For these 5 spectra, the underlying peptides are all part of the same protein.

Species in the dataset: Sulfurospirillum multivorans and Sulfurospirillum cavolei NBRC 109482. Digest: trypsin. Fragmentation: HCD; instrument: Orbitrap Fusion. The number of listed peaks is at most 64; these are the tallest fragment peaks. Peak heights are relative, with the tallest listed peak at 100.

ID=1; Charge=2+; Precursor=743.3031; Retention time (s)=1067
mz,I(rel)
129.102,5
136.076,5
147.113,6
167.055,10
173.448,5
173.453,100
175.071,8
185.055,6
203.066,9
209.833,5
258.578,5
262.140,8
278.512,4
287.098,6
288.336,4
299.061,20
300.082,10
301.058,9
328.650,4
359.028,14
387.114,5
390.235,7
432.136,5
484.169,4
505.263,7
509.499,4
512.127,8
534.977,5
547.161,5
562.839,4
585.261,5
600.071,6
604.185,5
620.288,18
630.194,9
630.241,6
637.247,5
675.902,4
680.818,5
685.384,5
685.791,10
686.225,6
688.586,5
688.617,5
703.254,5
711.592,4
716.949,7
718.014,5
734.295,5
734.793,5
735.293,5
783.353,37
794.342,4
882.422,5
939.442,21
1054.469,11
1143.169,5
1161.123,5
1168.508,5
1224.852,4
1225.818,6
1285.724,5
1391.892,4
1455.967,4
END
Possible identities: {"DSDNDGVYDDKDK": "99%"}
Annotation:
  147.113 y1 +K
  262.140 y2 +D
  390.235 y3 +K
  505.263 y4 +D
  620.288 y5 +D
  783.353 y6 +Y
  882.422 y7 +V
  939.442 y8 +G
  1054.469 y9 +D
  1168.508 y10 +N
  685.791 y12²⁺ +SD
  203.066 b2 +DS
  432.136 b4 +DN
  547.161 b5 +D
  604.185 b6 +G
  703.254 b7 +V
  129.102 y1-H2O
  185.055 b2-H2O
  300.082 b3-H2O
  686.225 b7-NH3
  175.071 a2
  734.295 precursor-H2O²⁺
  734.793 precursor-NH3²⁺
  287.098 int. NDG
  136.076 immonium Y
  735.293 precursor-NH3²⁺ M+1

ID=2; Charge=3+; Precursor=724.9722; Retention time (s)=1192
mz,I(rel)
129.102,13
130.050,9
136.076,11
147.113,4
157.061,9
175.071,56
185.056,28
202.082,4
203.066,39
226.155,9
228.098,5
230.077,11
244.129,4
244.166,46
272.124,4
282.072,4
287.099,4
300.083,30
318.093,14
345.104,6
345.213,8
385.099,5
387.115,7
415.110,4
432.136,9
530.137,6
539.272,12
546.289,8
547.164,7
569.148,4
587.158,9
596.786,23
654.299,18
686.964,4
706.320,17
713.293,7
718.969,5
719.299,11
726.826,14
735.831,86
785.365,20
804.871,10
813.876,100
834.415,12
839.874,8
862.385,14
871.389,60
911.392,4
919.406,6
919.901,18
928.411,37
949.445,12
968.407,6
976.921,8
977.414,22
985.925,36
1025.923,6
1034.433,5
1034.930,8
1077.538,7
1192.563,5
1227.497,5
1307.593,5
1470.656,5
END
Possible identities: {"DSDNDGVYDDKDKC[Carbamidomethyl]SNTPK": "99%"}
Annotation:
  147.113 y1 +K
  244.166 y2 +P
  345.213 y3 +T
  546.289 y5 +SN
  706.320 y6 +C[Carbamidomethyl]
  834.415 y7 +K
  949.445 y8 +D
  1077.538 y9 +K
  539.272 y9²⁺
  1192.563 y10 +D
  596.786 y10²⁺
  1307.593 y11 +D
  654.299 y11²⁺
  1470.656 y12 +Y
  735.831 y12²⁺
  785.365 y13²⁺ +V
  813.876 y14²⁺ +G
  871.389 y15²⁺ +D
  928.411 y16²⁺ +N
  985.925 y17²⁺ +D
  203.066 b2 +DS
  318.093 b3 +D
  432.136 b4 +N
  547.164 b5 +D
  129.102 y1-H2O
  226.155 y2-H2O
  726.826 y12-H2O²⁺
  804.871 y14-H2O²⁺
  862.385 y15-H2O²⁺
  919.406 y16-H2O²⁺
  919.901 y16-NH3²⁺
  976.921 y17-H2O²⁺
  977.414 y17-NH3²⁺
  185.056 b2-H2O
  300.083 b3-H2O
  415.110 b4-NH3
  530.137 b5-NH3
  587.158 b6-NH3
  175.071 a2
  718.969 precursor-H2O³⁺
  719.299 precursor-NH3³⁺
  202.082 int. SN
  230.077 int. DN
  244.129 int. DK
  272.124 int. DGV
  287.099 int. NDG
  345.104 int. DND
  136.076 immonium Y

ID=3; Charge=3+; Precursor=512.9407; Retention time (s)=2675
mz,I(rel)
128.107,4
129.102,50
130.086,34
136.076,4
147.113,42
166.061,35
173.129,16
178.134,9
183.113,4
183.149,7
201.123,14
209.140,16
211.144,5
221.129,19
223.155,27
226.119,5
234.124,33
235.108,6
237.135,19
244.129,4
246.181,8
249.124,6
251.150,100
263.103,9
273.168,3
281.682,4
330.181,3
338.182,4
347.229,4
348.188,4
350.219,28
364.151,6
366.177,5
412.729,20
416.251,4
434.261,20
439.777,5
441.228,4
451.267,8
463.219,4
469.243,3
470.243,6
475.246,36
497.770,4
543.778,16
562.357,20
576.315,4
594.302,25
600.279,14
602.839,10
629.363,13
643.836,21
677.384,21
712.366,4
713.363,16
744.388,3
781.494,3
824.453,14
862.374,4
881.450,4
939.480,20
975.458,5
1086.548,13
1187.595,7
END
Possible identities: {"LHVTFDFDKSTVK": "99%"}
Annotation:
  147.113 y1 +K
  246.181 y2 +V
  347.229 y3 +T
  434.261 y4 +S
  562.357 y5 +K
  281.682 y5²⁺
  677.384 y6 +D
  824.453 y7 +F
  412.729 y7²⁺
  939.480 y8 +D
  470.243 y8²⁺
  1086.548 y9 +F
  543.778 y9²⁺
  1187.595 y10 +T
  594.302 y10²⁺
  643.836 y11²⁺ +V
  712.366 y12²⁺ +H
  475.246 y12³⁺
  251.150 b2 +LH
  350.219 b3 +V
  451.267 b4 +T
  713.363 b6 +FD
  975.458 b8 +FD
  129.102 y1-H2O
  130.086 y1-NH3
  416.251 y4-H2O
  273.168 y5-NH3²⁺
  223.155 a2
  173.129 int. VT-CO
  183.113 int. VT-H2O
  201.123 int. VT
  209.140 int. HV-CO
  221.129 int. TF-CO
  235.108 int. FD-CO
  237.135 int. HV
  244.129 int. DK
  249.124 int. TF
  263.103 int. FD
  338.182 int. HVT
  364.151 int. TFD
  463.219 int. VTFD

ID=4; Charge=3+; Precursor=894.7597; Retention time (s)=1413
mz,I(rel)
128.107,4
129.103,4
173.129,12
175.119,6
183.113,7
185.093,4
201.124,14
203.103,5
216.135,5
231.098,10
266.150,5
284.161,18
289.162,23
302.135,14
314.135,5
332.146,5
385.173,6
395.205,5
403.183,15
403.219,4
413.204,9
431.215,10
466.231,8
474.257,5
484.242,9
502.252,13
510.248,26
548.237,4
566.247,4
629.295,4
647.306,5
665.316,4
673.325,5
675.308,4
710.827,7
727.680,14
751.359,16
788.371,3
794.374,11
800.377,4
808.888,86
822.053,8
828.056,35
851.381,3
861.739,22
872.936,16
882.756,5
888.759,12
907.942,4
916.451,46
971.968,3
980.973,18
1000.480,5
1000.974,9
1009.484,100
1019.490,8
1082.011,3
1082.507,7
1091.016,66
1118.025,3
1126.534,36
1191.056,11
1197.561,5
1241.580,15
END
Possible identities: {"VTTEAYGESKPVATNDTEAGRSENR": "99%"}
Annotation:
  175.119 y1 +R
  289.162 y2 +N
  395.205 y7²⁺
  1019.490 y9 +TE
  510.248 y9²⁺
  675.308 y12²⁺ +TND
  710.827 y13²⁺ +A
  808.888 y15²⁺ +PV
  872.936 y16²⁺ +K
  916.451 y17²⁺ +S
  980.973 y18²⁺ +E
  1009.484 y19²⁺ +G
  1091.016 y20²⁺ +Y
  1126.534 y21²⁺ +A
  1191.056 y22²⁺ +E
  794.374 y22³⁺
  1241.580 y23²⁺ +T
  828.056 y23³⁺
  861.739 y24³⁺ +T
  201.124 b2 +VT
  431.215 b4 +TE
  502.252 b5 +A
  665.316 b6 +Y
  851.381 b8 +GE
  1197.561 b23²⁺
  751.359 y14-H2O²⁺
  800.377 y15-NH3²⁺
  907.942 y17-NH3²⁺
  971.968 y18-H2O²⁺
  1000.480 y19-H2O²⁺
  1000.974 y19-NH3²⁺
  1082.011 y20-H2O²⁺
  1082.507 y20-NH3²⁺
  1118.025 y21-NH3²⁺
  183.113 b2-H2O
  284.161 b3-H2O
  413.204 b4-H2O
  484.242 b5-H2O
  647.306 b6-H2O
  173.129 a2
  403.219 a4
  474.257 a5
  888.759 precursor-H2O³⁺
  185.093 int. TT-H2O
  203.103 int. TT
  216.135 int. SK
  231.098 int. TE
  302.135 int. TEA
  314.135 int. TTE-H2O
  332.146 int. TTE
  403.183 int. TTEA

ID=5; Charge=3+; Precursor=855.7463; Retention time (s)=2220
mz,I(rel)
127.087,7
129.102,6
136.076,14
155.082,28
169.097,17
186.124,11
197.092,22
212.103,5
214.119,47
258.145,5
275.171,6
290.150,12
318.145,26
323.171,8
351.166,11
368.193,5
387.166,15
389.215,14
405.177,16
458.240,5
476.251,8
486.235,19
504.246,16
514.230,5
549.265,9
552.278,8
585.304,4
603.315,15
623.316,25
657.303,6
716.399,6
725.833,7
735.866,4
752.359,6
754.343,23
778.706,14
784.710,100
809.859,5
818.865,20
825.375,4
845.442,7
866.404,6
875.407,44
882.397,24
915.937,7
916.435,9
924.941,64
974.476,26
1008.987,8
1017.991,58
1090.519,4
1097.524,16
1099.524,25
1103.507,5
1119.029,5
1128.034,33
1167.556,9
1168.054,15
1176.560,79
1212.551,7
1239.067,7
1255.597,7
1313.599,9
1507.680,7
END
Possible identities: {"VNPGYSVVLEGHTDSKGSDAYNQK": "99%"}
Annotation:
  275.171 y2 +QK
  389.215 y3 +N
  552.278 y4 +Y
  623.316 y5 +A
  825.375 y7 +SD
  882.397 y8 +G
  1097.524 y10 +SK
  549.265 y10²⁺
  1212.551 y11 +D
  1313.599 y12 +T
  657.303 y12²⁺
  725.833 y13²⁺ +H
  1507.680 y14 +G
  754.343 y14²⁺
  818.865 y15²⁺ +E
  875.407 y16²⁺ +L
  924.941 y17²⁺ +V
  974.476 y18²⁺ +V
  1017.991 y19²⁺ +S
  1099.524 y20²⁺ +Y
  1128.034 y21²⁺ +G
  752.359 y21³⁺
  1176.560 y22²⁺ +P
  784.710 y22³⁺
  214.119 b2 +VN
  368.193 b4 +PG
  129.102 y1-H2O
  258.145 y2-NH3
  809.859 y15-H2O²⁺
  866.404 y16-H2O²⁺
  915.937 y17-H2O²⁺
  916.435 y17-NH3²⁺
  1008.987 y19-H2O²⁺
  1090.519 y20-H2O²⁺
  1119.029 y21-H2O²⁺
  1167.556 y22-H2O²⁺
  1168.054 y22-NH3²⁺
  197.092 b2-NH3
  351.166 b4-NH3
  514.230 b5-NH3
  186.124 a2
  127.087 int. PG-CO
  155.082 int. PG
  212.103 int. NP
  318.145 int. PGY
  405.177 int. PGYS
  504.246 int. PGYSV
  603.315 int. PGYSVV
  136.076 immonium Y

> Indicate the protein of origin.
Outer membrane peptidoglycan-binding protein (SMUL_2633, A0AA86ANZ5, Sulfurospirillum multivorans).

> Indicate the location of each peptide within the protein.
DSDNDGVYDDKDK (197-209), DSDNDGVYDDKDKCSNTPK (197-215), LHVTFDFDKSTVK (230-242), VNPGYSVVLEGHTDSKGSDAYNQK (258-281), VTTEAYGESKPVATNDTEAGRSENR (304-328).

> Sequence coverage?
Of 336 residues, they cover 81 (24%).